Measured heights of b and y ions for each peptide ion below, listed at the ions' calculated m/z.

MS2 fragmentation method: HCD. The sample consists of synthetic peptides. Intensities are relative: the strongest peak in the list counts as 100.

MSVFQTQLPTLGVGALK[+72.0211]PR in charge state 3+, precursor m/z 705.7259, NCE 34
175.119 [56](y1)  219.080 [24](b2)  272.172 [19](y2)  318.148 [31](b3)  472.288 [13](y3)  585.372 [17](y4)  656.409 [15](y5)  713.430 [100](y6)
812.499 [8](y7)  869.520 [45](y8)  935.466 [9](b8)  982.604 [8](y9)  1180.705 [15](y11)

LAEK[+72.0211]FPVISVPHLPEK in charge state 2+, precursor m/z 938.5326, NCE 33
147.113 [6](y1)  185.128 [16](b2)  276.155 [3](y2)  314.171 [11](b3)  373.208 [38](y3)  486.292 [21](y4)  514.287 [30](b4)  608.358 [2](y11++)
623.351 [2](y5)  661.356 [12](b5)  681.893 [2](y12++)  720.404 [93](y6)  758.408 [2](b6)  819.472 [7](y7)  857.477 [2](b7)  906.504 [19](y8)
1019.588 [13](y9)  1118.657 [4](y10)  1215.710 [100](y11)  1362.778 [21](y12)  1390.773 [2](b12)  1503.857 [3](b13)

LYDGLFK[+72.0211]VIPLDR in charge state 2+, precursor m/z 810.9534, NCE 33
175.119 [31](y1)  277.155 [9](b2)  290.146 [4](y2)  392.182 [6](b3)  403.230 [3](y3)  449.203 [13](b4)  456.779 [1](y7++)  500.283 [100](y4)
530.313 [2](y8++)  562.287 [3](b5)  613.367 [44](y5)  709.356 [2](b6)  712.435 [58](y6)  909.472 [3](b7)  912.551 [57](y7)  1008.540 [2](b8)
1059.620 [87](y8)  1172.704 [10](y9)  1229.725 [27](y10)  1344.752 [41](y11)  1507.816 [4](y12)

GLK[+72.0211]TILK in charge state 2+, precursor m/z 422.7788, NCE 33
147.113 [73](y1)  171.113 [21](b2)  260.197 [54](y2)  337.726 [5](y5++)  371.229 [31](b3)  373.281 [20](y3)  394.268 [6](y6++)  472.277 [7](b4)
474.329 [51](y4)  585.361 [4](b5)  674.445 [100](y5)

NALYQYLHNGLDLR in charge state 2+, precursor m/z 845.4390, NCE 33
175.119 [26](y1)  186.087 [34](b2)  288.203 [100](y2)  299.171 [65](b3)  403.230 [7](y3)  412.722 [4](y7++)  462.235 [9](b4)  573.336 [11](y5)
590.293 [4](b5)  687.378 [26](y6)  696.357 [6](y11++)  752.899 [6](y12++)  753.357 [3](b6)  824.437 [53](y7)  937.521 [42](y8)  1003.500 [6](b8)
1100.585 [51](y9)  1117.542 [3](b9)  1228.643 [40](y10)  1391.707 [40](y11)  1402.675 [15](b12)  1504.791 [7](y12)